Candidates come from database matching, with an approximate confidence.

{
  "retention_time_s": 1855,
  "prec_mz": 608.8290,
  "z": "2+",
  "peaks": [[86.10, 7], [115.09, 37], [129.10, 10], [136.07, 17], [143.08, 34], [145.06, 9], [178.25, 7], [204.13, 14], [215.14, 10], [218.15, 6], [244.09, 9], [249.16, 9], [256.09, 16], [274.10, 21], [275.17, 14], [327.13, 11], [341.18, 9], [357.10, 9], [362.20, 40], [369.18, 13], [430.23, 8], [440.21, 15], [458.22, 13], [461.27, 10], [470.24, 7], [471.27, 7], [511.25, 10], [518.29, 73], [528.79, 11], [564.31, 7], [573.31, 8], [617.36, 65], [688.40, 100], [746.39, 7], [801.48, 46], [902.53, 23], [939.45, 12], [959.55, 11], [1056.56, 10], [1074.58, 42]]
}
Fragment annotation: y2+ 204.13 | y3+ 275.17 | y4+ 362.20 | y5+ 461.27 | y6+ 518.29 | y7+ 617.36 | y8+ 688.40 | y9+ 801.48 | y10+ 902.53 | y11+ 959.55 | y12+ 1074.58 | y13++ 573.31 | b2+ 143.08 | y1-H2O+ 129.10 | y11-H2O++ 471.27 | y12-H2O+ 1056.56 | y12-H2O++ 528.79 | y13-H2O++ 564.31 | b6-H2O+ 511.25 | a2+ 115.09 | internal TL 215.14 | internal AN[Deamidated]G 244.09 | internal N[Deamidated]GT-H2O 256.09 | internal N[Deamidated]GT 274.10 | immonium L/I 86.10
Shortlist: {"AAN[Deamidated]GTLAVGVSAGK": "confident"}
PTMs: deamidation on N3
Bonds covered: 12 of 13
Precursor neutral mass: 1215.643 Da
Residues the ladder does not order: G13-K14

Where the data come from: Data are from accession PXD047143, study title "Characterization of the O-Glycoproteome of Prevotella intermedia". The sample derives from Prevotella intermedia ATCC 25611 = DSM 20706. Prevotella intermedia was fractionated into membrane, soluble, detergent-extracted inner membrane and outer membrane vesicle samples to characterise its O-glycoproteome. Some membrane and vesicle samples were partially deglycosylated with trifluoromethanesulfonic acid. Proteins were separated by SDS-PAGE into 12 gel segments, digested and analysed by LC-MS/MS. Conditions of this sample: strain: ATCC 25611. The protease used was trypsin. The measurements were made on Orbitrap Fusion Lumos.